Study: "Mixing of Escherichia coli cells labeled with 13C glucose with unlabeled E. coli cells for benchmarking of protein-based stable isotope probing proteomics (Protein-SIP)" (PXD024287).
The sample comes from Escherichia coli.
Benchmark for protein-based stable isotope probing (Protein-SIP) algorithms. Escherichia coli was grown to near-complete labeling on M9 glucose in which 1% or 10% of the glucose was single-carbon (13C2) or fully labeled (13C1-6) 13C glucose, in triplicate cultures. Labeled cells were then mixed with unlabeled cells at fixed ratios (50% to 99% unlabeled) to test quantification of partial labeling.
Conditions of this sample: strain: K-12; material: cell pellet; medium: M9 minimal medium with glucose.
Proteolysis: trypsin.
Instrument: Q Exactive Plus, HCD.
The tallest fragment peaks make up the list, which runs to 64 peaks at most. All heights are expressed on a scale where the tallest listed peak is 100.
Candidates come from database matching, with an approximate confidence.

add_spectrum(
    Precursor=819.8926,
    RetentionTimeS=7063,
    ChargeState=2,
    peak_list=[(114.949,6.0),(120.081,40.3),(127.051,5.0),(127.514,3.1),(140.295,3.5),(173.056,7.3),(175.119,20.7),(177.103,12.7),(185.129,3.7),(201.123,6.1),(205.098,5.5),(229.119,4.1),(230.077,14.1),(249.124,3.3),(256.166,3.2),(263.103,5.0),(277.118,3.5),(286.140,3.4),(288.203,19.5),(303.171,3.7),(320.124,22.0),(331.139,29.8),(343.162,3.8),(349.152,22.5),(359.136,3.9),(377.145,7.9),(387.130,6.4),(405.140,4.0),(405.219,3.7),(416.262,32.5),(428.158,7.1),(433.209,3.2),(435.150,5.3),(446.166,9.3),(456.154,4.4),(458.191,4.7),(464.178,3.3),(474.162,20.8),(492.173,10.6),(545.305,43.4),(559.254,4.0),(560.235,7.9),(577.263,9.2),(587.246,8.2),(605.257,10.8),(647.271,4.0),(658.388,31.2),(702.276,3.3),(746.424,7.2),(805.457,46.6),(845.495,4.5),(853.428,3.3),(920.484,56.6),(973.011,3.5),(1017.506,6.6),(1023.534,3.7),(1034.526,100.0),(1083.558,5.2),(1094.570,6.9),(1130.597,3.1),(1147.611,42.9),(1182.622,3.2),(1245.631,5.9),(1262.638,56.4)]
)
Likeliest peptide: GDGFDLNDFLEQLR (0.99)
PTMs: none; Formula: C72H107N19O25; Precursor error: +1.3 ppm; Explained intensity: 81%; Cleavages seen: 12 of 13; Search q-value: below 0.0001; From protein: Signal recognition particle protein (ffh, P0AGD9); Organism: Escherichia coli; Neutral mass: 1637.771 Da; Order taken from the database: G1-D2
Peak annotations: 120.081 = F immonium, 173.056 = b2+, 175.119 = y1+, 177.103 = int. GF-CO, 201.123 = int. DL-CO, 205.098 = int. GF, 229.119 = int. DL, 230.077 = b3+, 263.103 = int. FD, 288.203 = y2+, 320.124 = int. DGF, 343.162 = int. DLN, 349.152 = a4+, 359.136 = b4-H2O+, 377.145 = b4+, 416.262 = y3+, 433.209 = int. GFDL, 435.150 = int. DGFD, 458.191 = int. DLND, 464.178 = a5+, 474.162 = b5-H2O+, 492.173 = b5+, 545.305 = y4+, 577.263 = a6+, 587.246 = b6-H2O+, 605.257 = b6+, 658.388 = y5+, 702.276 = b7-NH3+, 805.457 = y6+, 920.484 = y7+, 1017.506 = y8-NH3+, 1034.526 = y8+, 1147.611 = y9+, 1262.638 = y10+